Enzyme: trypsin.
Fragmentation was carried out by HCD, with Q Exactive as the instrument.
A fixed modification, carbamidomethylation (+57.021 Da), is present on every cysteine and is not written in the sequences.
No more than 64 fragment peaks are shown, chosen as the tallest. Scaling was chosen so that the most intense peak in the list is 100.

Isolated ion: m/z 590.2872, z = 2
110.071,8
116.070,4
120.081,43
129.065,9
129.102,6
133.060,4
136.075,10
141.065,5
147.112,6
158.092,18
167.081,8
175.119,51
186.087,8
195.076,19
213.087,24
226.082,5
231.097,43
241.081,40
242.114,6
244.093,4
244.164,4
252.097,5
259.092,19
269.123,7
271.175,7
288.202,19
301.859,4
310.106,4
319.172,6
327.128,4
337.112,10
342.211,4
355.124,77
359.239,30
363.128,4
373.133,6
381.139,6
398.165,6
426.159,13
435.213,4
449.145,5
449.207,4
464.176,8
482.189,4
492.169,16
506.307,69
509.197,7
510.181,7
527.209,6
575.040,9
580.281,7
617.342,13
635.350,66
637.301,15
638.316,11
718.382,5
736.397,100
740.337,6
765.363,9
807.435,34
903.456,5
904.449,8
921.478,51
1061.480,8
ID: EENATEFAIR (99%)
Chemical formula: C50H78N14O19
Error: +2.6 ppm
Explained intensity: 72%
Order not shown by the fragments: none
Marked peaks:
immonium F 120.081
y1-NH3 158.092
y1 175.119
int NA 186.087
int EN-H2O 226.082
a2 231.097
b2-H2O 241.081
int EN 244.093
b2 259.092
y2-NH3 271.175
y2 288.202
y3-NH3 342.211
b3-H2O 355.124
y3 359.239
b3 373.133
b4-H2O 426.159
y4 506.307
b5-H2O 527.209
y5-H2O 617.342
y5 635.350
y6-H2O 718.382
y6 736.397
y7 807.435
y8-NH3 904.449
y8 921.478